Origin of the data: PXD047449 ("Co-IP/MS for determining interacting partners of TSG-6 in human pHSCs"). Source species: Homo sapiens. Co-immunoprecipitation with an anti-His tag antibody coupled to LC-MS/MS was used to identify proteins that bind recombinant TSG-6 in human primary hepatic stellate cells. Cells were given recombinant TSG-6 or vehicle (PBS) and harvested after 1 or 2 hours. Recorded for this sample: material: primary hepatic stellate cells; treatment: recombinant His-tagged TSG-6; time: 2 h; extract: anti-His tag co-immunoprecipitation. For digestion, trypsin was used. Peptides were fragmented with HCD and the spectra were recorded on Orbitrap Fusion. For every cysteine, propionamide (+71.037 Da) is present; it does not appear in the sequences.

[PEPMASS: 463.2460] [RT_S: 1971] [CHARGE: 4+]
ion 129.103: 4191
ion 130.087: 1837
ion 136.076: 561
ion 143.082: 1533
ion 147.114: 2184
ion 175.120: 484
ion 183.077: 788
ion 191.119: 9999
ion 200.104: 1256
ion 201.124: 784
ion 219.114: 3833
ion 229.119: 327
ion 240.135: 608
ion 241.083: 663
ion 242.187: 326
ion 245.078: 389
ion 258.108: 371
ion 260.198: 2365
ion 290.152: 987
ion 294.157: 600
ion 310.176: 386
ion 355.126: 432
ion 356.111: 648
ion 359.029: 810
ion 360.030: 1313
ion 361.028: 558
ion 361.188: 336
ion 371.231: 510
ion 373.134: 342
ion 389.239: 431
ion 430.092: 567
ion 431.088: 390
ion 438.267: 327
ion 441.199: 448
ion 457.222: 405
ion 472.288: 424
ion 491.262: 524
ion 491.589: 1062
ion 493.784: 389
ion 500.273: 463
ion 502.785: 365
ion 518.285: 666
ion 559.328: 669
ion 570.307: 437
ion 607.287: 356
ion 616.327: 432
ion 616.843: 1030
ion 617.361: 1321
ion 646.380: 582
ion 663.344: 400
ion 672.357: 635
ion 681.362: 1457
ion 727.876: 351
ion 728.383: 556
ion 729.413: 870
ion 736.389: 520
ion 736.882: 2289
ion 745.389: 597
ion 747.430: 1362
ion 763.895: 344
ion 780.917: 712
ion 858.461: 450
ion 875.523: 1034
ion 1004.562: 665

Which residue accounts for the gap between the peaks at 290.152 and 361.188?
Gap: 71.036 | Match: alanine (A) | Residue mass: 71.037

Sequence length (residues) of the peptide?
Residues: 16.

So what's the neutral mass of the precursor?
The calculation (m/z − 1.00728) × 4 returns 1848.955 Da.

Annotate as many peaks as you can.
129.103 y1-H2O+ | 130.087 y1-NH3+ | 143.082 internal-AA | 147.114 y1+ | 191.119 a2+ | 200.104 internal-AQ | 201.124 internal-DL-CO | 219.114 b2+ | 229.119 internal-DL | 242.187 y2-H2O+ | 245.078 internal-ED | 258.108 internal-QE | 260.198 y2+ | 290.152 b3+ | 355.126 internal-QED-H2O | 361.188 b4+ | 371.231 y3-H2O+ | 373.134 internal-QED | 389.239 y3+ | 438.267 y7++ | 493.784 y8-H2O++ | 500.273 y4-H2O+ | 502.785 y8++ | 518.285 y4+ | 559.328 y9++ | 616.843 y10++ | 646.380 y5+ | 672.357 y11-H2O++ | 681.362 y11++ | 729.413 y6-H2O+ | 736.389 y12-H2O++ | 736.882 y12-NH3++ | 745.389 y12++ | 747.430 y6+ | 780.917 y13++ | 875.523 y7+ | 1004.562 y8+

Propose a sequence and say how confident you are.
{"AFAAQEDLEKTKEELK": "99%"}

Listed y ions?
y1, y2, y3, y4, y5, y6, y7, y8, y9, y10, y11, y12 and y13.

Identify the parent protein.
Radixin (RDX, P35241), residues 449 to 464.